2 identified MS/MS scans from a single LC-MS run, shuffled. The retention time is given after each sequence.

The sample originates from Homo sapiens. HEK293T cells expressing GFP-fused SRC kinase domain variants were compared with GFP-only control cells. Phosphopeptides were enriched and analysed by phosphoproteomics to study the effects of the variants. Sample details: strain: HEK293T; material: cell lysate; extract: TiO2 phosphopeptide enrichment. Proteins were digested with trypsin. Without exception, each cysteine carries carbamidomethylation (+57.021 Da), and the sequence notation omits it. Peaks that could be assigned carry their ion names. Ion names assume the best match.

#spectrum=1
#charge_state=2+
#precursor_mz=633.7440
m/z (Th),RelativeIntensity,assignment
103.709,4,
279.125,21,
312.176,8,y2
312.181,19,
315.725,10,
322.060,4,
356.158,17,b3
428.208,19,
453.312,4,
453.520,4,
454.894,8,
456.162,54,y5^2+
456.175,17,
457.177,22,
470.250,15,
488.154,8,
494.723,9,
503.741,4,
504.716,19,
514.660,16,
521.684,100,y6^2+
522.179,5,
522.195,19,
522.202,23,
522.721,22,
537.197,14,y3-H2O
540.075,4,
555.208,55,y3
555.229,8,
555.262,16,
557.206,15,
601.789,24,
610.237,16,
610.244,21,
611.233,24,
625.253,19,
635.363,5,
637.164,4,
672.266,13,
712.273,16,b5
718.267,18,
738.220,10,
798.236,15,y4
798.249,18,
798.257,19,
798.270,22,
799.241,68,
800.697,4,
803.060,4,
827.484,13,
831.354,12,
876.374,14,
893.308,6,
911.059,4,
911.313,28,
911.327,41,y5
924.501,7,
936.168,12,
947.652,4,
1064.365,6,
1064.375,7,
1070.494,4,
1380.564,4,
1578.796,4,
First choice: [Gln->pyro-Glu]-QLMLY[Phospho]Y[Phospho]HR
Estimated probability: 0.99
Runners-up: nothing close
Retention time: 36.1 min

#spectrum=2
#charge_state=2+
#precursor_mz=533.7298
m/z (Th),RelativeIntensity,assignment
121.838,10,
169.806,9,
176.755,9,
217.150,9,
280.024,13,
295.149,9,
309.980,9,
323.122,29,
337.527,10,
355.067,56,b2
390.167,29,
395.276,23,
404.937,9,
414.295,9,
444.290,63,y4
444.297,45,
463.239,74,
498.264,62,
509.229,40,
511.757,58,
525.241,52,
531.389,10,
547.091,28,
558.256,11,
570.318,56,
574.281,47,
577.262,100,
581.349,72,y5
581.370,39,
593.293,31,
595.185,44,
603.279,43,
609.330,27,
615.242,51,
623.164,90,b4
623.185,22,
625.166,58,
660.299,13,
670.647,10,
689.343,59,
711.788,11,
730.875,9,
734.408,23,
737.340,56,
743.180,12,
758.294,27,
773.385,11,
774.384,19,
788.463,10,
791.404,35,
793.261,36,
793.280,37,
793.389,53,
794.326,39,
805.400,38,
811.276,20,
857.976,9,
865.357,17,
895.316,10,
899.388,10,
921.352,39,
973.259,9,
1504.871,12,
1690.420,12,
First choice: [Gln->pyro-Glu]-QY[Phospho]MHGIVR
Estimated probability: 0.98
Runners-up: nothing close
Retention time: 26.7 min